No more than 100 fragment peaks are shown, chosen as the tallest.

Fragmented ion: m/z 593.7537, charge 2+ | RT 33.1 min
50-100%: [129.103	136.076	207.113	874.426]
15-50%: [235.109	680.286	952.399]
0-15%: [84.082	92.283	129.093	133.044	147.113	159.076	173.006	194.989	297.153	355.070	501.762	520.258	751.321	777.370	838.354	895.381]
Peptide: AYGGSAC(cam)GGC(cam)VK
Match probability: 99%
Modified residues: carbamidomethylation on C7 and carbamidomethylation on C10; Calculated mass: 1185.4907 Da; Mass error: +1.8 ppm; Cleavages seen: 7 of 11; Protein match: RL34, ribosomal protein 34 60S large ribosomal subunit (RL34, B8BZT2); Precursor neutral mass: 1185.493 Da
Fragment matches: imm. K-NH3 (84.082), y1-H2O (129.103), imm. C(cam) (133.044), imm. Y (136.076), y1 (147.113), internal SA (159.076), a2 (207.113), b2 (235.109), y5 (520.258), y6 (680.286), y7 (751.321), y8 (838.354), y9 (895.381), y10 (952.399)

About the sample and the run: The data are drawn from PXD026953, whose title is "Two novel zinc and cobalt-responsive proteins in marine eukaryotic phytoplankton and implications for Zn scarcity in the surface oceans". Experimental condition: organism: Thalassiosira pseudonana; strain: CCMP1335; material: whole cells; treatment: zinc added (no cobalt); time: log phase; medium: EDTA-buffered trace metal seawater medium. Protease used: trypsin. Run on Q Exactive.